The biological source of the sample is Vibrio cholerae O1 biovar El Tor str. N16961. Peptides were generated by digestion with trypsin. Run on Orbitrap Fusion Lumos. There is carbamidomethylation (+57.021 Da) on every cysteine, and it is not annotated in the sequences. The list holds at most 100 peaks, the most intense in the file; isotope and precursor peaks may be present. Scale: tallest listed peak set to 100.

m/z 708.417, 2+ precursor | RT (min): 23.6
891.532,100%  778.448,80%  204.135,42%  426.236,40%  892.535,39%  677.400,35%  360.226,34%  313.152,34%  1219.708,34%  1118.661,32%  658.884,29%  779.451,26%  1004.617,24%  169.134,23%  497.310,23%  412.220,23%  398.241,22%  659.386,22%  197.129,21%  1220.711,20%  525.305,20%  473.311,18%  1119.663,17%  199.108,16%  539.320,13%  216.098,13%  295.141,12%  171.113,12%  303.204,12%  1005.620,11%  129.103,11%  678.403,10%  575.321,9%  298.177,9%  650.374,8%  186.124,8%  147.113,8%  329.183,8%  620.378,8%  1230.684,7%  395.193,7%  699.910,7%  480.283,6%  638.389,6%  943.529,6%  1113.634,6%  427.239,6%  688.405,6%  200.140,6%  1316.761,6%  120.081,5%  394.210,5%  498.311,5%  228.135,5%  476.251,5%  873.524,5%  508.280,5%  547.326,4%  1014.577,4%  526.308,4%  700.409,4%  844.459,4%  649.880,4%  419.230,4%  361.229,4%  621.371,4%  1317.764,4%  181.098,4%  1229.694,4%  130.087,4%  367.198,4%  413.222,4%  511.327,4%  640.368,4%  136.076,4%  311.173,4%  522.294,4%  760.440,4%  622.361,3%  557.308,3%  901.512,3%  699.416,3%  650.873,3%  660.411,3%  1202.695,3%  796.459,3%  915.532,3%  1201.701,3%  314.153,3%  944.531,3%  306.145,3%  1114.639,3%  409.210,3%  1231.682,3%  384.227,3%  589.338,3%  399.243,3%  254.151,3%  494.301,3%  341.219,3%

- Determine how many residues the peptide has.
  It contains 14 residues.

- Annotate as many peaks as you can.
  147.113 (y1+ +K), 204.135 (y2+ +G), 303.204 (y3+ +V), 360.226 (y4+ +G), 473.311 (y5+ +L), 620.378 (y6+ +F), 677.400 (y7+ +G), 778.448 (y8+ +T), 891.532 (y9+ +I), 1004.617 (y10+ +I), 1118.661 (y11+ +N), 1219.708 (y12+ +T), 1316.761 (y13+ +P), 658.884 (y13++), 197.129 (b2+ +VP), 298.177 (b3+ +T), 412.220 (b4+ +N), 525.305 (b5+ +I), 638.389 (b6+ +I), 796.459 (b8+ +TG), 943.529 (b9+ +F), 1113.634 (b11+ +LG), 129.103 (y1-H2O+), 130.087 (y1-NH3+), 186.124 (y2-H2O+), 760.440 (y8-H2O+), 873.524 (y9-H2O+), 494.301 (y10-NH3++), 1201.701 (y12-H2O+), 649.880 (y13-H2O++), 650.374 (y13-NH3++), 394.210 (b4-H2O+), 395.193 (b4-NH3+), 508.280 (b5-NH3+), 169.134 (a2+), 384.227 (a4+), 497.310 (a5+), 915.532 (a9+), 699.416 (precursor-H2O++), 699.910 (precursor-NH3++), 171.113 (int(LG)), 181.098 (int(PT-H2O)), 199.108 (int(PT)), 200.140 (int(NI-CO)), 216.098 (int(TN)), 228.135 (int(NI)), 295.141 (int(PTN-H2O)), 306.145 (int(TGF)), 311.173 (int(TNI-H2O)), 313.152 (int(PTN)), 329.183 (int(TNI)), 341.219 (int(NII)), 419.230 (int(ITGF)), 426.236 (int(PTNI)), 539.320 (int(PTNII)), 640.368 (int(PTNIIT)), 120.081 (immonium F), 314.153 (int(PTN) M+1), 361.229 (y4+ M+1), 413.222 (b4+ M+1), 427.239 (int(PTNI) M+1), 498.311 (a5+ M+1), 526.308 (b5+ M+1), 650.873 (y13-NH3++ M+1), 659.386 (y13++ M+1), 678.403 (y7+ M+1), 700.409 (precursor-NH3++ M+1), 779.451 (y8+ M+1), 892.535 (y9+ M+1), 944.531 (b9+ M+1), 1005.620 (y10+ M+1), 1114.639 (b11+ M+1), 1119.663 (y11+ M+1), 1202.695 (y12-H2O+ M+1), 1220.711 (y12+ M+1), 1317.764 (y13+ M+1)

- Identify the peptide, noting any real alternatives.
  VPTNIITGFLGVGK, 99%

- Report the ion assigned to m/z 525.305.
  Peak m/z 525.305 -> b5+: the first 5 residues (VPTNI), charge 1+.

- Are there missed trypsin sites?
  Zero missed sites.

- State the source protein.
  CobW C-terminal domain-containing protein (VC_A0527, Q9KM61), residues 5 to 18.

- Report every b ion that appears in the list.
  b2, b3, b4, b5, b6, b8, b9 and b11.